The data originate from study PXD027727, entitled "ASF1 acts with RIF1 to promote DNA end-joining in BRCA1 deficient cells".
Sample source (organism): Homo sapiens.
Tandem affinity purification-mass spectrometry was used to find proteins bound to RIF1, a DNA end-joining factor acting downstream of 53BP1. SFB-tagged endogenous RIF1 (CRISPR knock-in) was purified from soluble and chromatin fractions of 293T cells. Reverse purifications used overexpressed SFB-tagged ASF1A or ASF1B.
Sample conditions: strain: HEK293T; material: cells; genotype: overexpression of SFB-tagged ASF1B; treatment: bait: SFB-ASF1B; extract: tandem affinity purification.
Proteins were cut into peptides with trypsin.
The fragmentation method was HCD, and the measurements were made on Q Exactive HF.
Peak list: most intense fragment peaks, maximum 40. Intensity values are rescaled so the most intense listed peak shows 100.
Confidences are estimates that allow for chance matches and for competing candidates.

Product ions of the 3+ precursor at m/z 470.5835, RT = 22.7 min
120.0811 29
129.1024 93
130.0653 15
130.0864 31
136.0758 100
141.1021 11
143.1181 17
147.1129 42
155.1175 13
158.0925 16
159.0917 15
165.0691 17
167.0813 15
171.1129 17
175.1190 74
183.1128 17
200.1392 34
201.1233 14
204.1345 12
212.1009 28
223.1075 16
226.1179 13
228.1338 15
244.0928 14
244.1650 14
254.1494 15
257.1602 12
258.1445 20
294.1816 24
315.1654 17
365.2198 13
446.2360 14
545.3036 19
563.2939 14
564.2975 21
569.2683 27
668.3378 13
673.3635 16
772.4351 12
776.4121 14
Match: NLKPNPNWNQGK
Conf.: 90%
Modifications: none; Formula: C62H96N20O18; Error: +5.3 ppm; Backbone bonds with an ion: 4 of 11; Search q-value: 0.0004; Source protein: BCL-6 corepressor (BCOR, Q6W2J9); Position in protein: 784-795; Species: Homo sapiens; Residues whose order the peaks leave open: N1-L2, K3-W8, N9-Q10
Assigned peaks:
120.0811 29 n/a
129.1024 93 y(1)-H2O
130.0653 15 n/a
130.0864 31 y(1)-NH3
136.0758 100 n/a
141.1021 11 n/a
143.1181 17 n/a
147.1129 42 y(1)
155.1175 13 n/a
158.0925 16 n/a
159.0917 15 imm. W
165.0691 17 n/a
167.0813 15 n/a
171.1129 17 n/a
175.1190 74 n/a
183.1128 17 n/a
200.1392 34 a(2)
201.1233 14 n/a
204.1345 12 y(2)
212.1009 28 n/a
223.1075 16 n/a
226.1179 13 n/a
228.1338 15 b(2)
244.0928 14 n/a
244.1650 14 n/a
254.1494 15 n/a
257.1602 12 n/a
258.1445 20 n/a
294.1816 24 n/a
315.1654 17 y(3)-NH3
365.2198 13 n/a
446.2360 14 y(4)
545.3036 19 n/a
563.2939 14 n/a
564.2975 21 n/a
569.2683 27 n/a
668.3378 13 n/a
673.3635 16 n/a
772.4351 12 n/a
776.4121 14 n/a